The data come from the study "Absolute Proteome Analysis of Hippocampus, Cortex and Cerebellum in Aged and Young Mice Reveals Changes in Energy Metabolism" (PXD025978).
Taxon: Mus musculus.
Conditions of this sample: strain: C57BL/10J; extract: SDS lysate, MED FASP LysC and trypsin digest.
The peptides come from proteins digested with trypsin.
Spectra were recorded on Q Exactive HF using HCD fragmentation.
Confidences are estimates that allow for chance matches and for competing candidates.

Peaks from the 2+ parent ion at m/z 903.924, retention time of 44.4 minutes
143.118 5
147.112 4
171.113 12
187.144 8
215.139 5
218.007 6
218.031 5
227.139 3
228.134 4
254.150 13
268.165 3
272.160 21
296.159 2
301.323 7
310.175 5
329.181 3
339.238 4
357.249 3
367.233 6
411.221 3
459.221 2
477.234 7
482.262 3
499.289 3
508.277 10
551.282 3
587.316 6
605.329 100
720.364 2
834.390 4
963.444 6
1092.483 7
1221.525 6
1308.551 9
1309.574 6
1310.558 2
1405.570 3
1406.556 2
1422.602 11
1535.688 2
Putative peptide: VATLNSEEENDPPTYK 99%
Modified residues: none
Calculated monoisotopic mass: 1805.8319 Da
Share of listed intensity explained: 84%
Cleavages seen: 14 of 15
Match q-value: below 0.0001
Precursor neutral mass: 1805.833 Da
Order not fixed by the main ion series: V1-A2
Fragment ions:
y1	147.112
y2	310.175
y3	411.221
y4	508.277
y5	605.329
y6	720.364
y7	834.390
y8	963.444
y9	1092.483
y10	1221.525
y11	1308.551
y12	1422.602
y13	1535.688
b2	171.113
b3	272.160
b5	499.289
y5-H2O	587.316
y12-NH3	1405.570
b3-H2O	254.150
b4-H2O	367.233
b5-NH3	482.262
a2	143.118
internal TL-CO	187.144
internal TL	215.139
internal LN	228.134
internal PPT	296.159
internal TLN	329.181
internal PPTY	459.221